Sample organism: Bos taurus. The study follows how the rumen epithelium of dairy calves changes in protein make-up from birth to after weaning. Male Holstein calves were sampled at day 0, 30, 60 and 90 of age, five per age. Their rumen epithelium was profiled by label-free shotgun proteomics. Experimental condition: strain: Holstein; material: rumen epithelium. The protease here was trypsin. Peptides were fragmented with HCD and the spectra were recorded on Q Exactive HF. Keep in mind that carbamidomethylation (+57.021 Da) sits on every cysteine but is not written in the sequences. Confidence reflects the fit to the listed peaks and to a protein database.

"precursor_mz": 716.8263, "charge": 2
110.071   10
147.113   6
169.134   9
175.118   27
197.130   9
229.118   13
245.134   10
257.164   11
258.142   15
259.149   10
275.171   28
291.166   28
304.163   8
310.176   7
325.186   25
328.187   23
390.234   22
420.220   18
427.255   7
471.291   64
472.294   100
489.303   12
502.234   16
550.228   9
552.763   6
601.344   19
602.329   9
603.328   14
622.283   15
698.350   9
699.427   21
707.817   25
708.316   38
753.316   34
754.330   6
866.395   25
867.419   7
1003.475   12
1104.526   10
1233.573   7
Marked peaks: 110.07 is Imm-H, 175.12 is y1+, 420.22 is y4+, 502.23 is y9++, 550.23 is b5-NH3+, 552.76 is y10++, 622.28 is y6+, 707.82 is precursor-H2O++, 708.32 is precursor-NH3++, 753.32 is y7+, 866.40 is y8+, 1003.48 is y9+, 1104.53 is y10+, 1233.57 is y11+
Best match: QAETHLMSDGTSR (confident)
Modifications: none | Molecular formula: C56H93N19O23S | Calculated monoisotopic mass: 1431.6412 Da | Precursor error: -2.2 ppm | Intensity explained: 34% | Bond coverage: 8 of 12 | Organism: Bos taurus | Observed mass: 1431.638 Da | Residues the ladder does not order: Q1-A2, S8-D9, G10-S12